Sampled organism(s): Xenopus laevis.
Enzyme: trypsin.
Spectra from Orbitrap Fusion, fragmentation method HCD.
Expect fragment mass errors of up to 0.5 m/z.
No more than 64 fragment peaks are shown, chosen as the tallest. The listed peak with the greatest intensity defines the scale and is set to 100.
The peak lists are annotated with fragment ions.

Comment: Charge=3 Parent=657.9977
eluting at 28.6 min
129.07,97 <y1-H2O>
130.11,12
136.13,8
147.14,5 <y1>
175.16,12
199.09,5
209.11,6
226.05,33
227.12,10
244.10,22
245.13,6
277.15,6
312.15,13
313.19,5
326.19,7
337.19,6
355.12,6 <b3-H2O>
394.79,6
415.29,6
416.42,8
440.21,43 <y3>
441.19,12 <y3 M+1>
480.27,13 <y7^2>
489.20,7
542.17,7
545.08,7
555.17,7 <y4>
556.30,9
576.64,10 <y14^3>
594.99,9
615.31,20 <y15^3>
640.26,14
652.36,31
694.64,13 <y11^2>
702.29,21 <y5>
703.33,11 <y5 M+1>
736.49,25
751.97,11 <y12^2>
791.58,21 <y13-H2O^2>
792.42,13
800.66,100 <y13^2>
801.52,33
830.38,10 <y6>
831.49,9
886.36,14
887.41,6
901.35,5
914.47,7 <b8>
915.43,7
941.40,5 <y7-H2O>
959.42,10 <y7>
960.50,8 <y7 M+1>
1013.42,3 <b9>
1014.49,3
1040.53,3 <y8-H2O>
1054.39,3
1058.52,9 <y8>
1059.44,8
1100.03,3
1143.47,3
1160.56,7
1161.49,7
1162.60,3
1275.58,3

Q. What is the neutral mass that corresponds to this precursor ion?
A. The m/z less the proton mass (1.00728), all multiplied by 3, is 1970.971 Da.

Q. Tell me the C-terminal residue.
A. Lysine, K.

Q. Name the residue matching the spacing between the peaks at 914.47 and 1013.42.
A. The step is 98.95; valine (V) has residue mass 99.07 and matches it.

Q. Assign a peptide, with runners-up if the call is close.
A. (+42.01)-SDKPDLSEVEKFDHRK, 99%

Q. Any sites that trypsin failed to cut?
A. Yes; the enzyme missed 2, after K11 and R15.

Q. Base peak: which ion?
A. mz=800.66; ion=y13^2; description=the last 13 residues (PDLSEVEKFDHRK), charge 2+

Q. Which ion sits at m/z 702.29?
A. m/z 702.29 is assigned as y5, that is, the last 5 residues (FDHRK), charge 1+.

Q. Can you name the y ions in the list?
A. y1, y3, y4, y5, y6, y7, y8, y11, y12, y13, y14 and y15.